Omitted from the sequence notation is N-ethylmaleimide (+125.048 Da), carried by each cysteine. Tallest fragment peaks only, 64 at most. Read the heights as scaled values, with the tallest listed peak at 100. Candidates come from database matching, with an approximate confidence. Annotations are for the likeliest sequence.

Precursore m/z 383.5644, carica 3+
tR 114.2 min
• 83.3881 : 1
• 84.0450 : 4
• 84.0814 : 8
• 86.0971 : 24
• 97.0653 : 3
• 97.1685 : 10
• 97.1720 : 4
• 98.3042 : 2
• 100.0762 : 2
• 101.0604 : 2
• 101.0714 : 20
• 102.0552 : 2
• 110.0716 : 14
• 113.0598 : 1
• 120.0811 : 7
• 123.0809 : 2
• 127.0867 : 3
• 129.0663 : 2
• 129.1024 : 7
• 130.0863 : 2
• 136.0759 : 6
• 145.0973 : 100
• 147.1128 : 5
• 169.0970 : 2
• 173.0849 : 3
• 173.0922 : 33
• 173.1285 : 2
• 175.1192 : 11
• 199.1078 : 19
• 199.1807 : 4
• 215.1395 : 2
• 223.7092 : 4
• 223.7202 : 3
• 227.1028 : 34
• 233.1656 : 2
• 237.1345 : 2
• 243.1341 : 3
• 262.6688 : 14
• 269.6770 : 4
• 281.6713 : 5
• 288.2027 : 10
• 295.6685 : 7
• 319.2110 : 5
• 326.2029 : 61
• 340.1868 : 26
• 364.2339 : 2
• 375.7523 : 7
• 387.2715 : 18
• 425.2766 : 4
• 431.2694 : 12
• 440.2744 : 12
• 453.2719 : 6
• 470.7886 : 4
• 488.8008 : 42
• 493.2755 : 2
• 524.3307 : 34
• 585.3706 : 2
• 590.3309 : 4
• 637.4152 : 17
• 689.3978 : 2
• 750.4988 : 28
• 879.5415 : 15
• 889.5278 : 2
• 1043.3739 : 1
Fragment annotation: 175.1192 y1 +R, 288.2027 y2 +L, 387.2715 y3 +V, 524.3307 y4 +H, 262.6688 y4^2, 637.4152 y5 +I, 319.2110 y5^2, 750.4988 y6 +L, 375.7523 y6^2, 879.5415 y7 +E, 440.2744 y7^2, 488.8008 y8^2 +P, 326.2029 y8^3, 173.0922 b2 +TA, 431.2694 y7-H2O^2, 145.0973 a2, 169.0970 internal AP, 199.1078 internal PE-CO, 215.1395 internal EL-CO, 227.1028 internal PE, 237.1345 internal HV, 243.1341 internal EL, 340.1868 internal PEL, 364.2339 internal LIH, 453.2719 internal PELI, 493.2755 internal ELIH, 590.3309 internal PELIH, 689.3978 internal PELIHV, 84.0450 imm. E-H2O, 86.0971 imm. L/I, 102.0552 imm. E, 110.0716 imm. H
Match: TAPELIHVLR (99%)
Modifications: none | Elemental formula: C52H89N15O14 | Precursor error: +0.0 ppm | Intensity explained: 81% | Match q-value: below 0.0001 | Species: Drosophila melanogaster | Order taken from the database: T1-A2

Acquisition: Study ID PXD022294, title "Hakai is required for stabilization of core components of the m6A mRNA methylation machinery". Sample from Drosophila melanogaster. The sample: strain: S2R+; material: cells; genotype: control knockdown (lacZ dsRNA). Enzyme used for proteolysis: trypsin. Instrument used: Q Exactive Plus. Fragmentation used: HCD.